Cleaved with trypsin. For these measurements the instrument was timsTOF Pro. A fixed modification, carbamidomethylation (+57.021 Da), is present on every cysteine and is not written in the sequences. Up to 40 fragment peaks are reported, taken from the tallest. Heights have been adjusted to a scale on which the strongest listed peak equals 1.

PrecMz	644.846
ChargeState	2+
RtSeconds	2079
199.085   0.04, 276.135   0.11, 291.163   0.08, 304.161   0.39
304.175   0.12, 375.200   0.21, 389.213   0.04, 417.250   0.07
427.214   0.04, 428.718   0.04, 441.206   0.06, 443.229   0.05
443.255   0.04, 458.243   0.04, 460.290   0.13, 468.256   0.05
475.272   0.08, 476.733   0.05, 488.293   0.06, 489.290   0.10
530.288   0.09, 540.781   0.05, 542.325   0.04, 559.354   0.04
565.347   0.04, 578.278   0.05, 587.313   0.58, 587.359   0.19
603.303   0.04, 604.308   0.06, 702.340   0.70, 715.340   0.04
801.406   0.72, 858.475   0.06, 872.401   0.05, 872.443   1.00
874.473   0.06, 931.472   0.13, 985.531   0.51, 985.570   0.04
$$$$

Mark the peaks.
291.163 = y3 +SGK | 530.288 = y6 +PAA | 587.313 = y7 +G | 702.340 = y8 +D | 801.406 = y9 +V | 872.443 = y10 +A | 985.531 = y11 +I | 304.161 = b3 +GFV | 417.250 = b4 +I | 488.293 = b5 +A | 587.359 = b6 +V | 460.290 = a5 | 559.354 = a6

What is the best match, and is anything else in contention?
GFVIAVDGPAASGK
Confidence in the match: near certain

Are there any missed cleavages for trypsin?
None were missed.